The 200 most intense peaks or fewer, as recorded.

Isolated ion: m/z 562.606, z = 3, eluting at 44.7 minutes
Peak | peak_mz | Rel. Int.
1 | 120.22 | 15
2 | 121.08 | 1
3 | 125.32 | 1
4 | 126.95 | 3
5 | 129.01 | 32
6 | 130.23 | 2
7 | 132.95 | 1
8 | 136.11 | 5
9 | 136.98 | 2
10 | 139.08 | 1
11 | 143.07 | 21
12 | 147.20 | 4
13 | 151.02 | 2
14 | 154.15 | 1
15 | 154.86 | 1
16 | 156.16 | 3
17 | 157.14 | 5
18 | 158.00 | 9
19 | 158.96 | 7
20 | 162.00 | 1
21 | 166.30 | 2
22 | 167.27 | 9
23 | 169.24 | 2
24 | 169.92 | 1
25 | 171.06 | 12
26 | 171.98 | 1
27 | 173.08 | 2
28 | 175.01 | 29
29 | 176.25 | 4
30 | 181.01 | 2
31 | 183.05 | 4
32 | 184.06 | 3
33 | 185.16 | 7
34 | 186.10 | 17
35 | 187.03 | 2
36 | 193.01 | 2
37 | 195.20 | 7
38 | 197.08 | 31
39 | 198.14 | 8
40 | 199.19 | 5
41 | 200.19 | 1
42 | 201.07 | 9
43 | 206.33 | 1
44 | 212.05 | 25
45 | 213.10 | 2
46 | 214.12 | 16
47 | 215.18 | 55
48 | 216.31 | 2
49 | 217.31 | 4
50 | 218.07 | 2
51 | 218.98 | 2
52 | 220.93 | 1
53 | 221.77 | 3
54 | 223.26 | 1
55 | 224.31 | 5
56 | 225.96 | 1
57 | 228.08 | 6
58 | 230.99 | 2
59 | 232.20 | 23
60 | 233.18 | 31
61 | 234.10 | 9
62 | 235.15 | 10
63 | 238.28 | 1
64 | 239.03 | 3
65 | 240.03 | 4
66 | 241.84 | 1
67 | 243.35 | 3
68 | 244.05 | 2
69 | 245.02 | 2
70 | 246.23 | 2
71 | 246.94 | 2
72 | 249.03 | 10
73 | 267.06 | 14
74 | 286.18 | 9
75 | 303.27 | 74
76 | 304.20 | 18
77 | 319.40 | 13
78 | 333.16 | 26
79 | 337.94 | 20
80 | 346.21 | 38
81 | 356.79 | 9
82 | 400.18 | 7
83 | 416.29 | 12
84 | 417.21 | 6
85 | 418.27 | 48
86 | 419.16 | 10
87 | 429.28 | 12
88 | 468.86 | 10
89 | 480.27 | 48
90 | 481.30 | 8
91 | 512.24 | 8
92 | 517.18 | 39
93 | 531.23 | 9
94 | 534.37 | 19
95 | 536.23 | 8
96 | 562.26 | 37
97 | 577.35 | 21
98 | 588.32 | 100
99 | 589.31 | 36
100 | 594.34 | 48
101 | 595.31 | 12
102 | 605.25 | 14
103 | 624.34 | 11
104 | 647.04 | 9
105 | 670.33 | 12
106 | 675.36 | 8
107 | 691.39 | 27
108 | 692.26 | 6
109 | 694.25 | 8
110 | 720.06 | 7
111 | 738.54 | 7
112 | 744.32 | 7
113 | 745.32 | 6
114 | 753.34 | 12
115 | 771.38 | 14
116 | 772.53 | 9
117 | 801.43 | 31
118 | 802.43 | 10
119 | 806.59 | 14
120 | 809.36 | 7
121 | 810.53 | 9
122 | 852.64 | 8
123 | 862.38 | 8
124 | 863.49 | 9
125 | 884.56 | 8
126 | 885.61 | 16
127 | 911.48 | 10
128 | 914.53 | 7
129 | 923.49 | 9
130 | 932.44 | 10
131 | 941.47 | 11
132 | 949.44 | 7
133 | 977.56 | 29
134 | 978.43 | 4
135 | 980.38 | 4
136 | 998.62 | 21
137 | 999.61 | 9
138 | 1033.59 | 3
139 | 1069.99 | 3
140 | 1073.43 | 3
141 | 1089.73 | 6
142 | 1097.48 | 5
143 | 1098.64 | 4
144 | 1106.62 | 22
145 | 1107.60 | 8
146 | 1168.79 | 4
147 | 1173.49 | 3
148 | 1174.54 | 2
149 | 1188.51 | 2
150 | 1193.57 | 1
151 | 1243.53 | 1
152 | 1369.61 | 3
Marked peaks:
imm. F 120.22
y1-H2O 157.14
y3++ 167.27
y1 175.01
y2-H2O 214.12
a2 215.18
y2 232.20
a3 286.18
y3 333.16
y6++ 346.21
y4 480.27
y4 iso1 481.30
y5-NH3 577.35
y5 594.34
y5 iso1 595.31
y6 691.39
y6 iso1 692.26
y8 862.38
b8-H2O 863.49
y10 1106.62
y10 iso1 1107.60
ID: EIAEHPFGNPNFTGR - confident, 98%
PTMs: none | Chemical formula: C75H108N22O23 | Share of listed intensity explained: 26% | Backbone bonds with an ion: 8 of 14 | Source protein: 5-carboxymethyl-2-hydroxymuconate delta-isomerase (MSMEG_2382, A0QUY6) | Neutral mass: 1684.796 Da

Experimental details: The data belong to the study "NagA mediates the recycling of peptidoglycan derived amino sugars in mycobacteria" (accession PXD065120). The sample under study is from Mycolicibacterium smegmatis. Experimental condition: material: whole cells; medium: Middlebrook 7H9; time: mid-exponential phase (OD600 0.8); genotype: nagA deletion mutant. Proteins were subjected to digestion with trypsin. Spectrometer: Orbitrap Fusion. Fragment m/z values are accurate only to about 0.5.